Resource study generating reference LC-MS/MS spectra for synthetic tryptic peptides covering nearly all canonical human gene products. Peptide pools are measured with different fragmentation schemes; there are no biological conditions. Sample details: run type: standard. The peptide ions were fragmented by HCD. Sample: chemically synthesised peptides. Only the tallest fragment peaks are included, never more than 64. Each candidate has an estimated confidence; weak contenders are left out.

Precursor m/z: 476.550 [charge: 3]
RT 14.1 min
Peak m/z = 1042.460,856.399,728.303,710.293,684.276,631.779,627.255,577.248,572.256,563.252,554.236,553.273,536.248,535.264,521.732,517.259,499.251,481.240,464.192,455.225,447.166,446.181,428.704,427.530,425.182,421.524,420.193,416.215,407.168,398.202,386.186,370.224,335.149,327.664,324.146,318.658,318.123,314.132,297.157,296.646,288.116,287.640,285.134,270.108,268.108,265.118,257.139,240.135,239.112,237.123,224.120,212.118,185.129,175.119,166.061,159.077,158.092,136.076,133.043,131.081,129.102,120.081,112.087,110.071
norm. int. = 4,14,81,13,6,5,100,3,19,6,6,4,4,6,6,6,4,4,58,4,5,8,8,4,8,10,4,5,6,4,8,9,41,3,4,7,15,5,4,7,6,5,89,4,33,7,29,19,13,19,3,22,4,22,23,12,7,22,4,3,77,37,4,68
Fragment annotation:
m/z 110.07: imm. H
m/z 112.09: imm. R-NH3
m/z 120.08: imm. F
m/z 131.08: int(TG-CO)
m/z 133.04: imm. C(cam)
m/z 136.08: imm. Y
m/z 158.09: y_1-NH3
m/z 159.08: int(TG)
m/z 175.12: y_1
m/z 237.12: int(TY-CO)
m/z 239.11: int(HT)
m/z 257.14: a_2
m/z 265.12: int(TY)
m/z 285.13: b_2
m/z 314.13: y_4++
m/z 318.12: y_2-NH3
m/z 335.15: y_2
m/z 386.19: b_3
m/z 416.22: int(TGEK)
m/z 420.19: y_6-NH3++
m/z 427.53: y_10+++
m/z 428.70: y_6++
m/z 446.18: y_3-H2O
m/z 447.17: y_3-NH3
m/z 464.19: y_3
m/z 521.73: y_8++
m/z 554.24: b_5-H2O
m/z 563.25: y_9-H2O++
m/z 627.26: y_4
m/z 631.78: y_10-H2O++
m/z 710.29: y_5-H2O
m/z 728.30: y_5
m/z 856.40: y_6
m/z 1042.46: y_8
Leading candidate: FHTGEKTYEC[Carbamidomethyl]R (0.99)
Modifications: carbamidomethylation on C10; Chemical formula: C61H90N18O20S; Explained intensity: 70%; Neutral mass: 1426.628 Da; Order taken from the database: G4-E5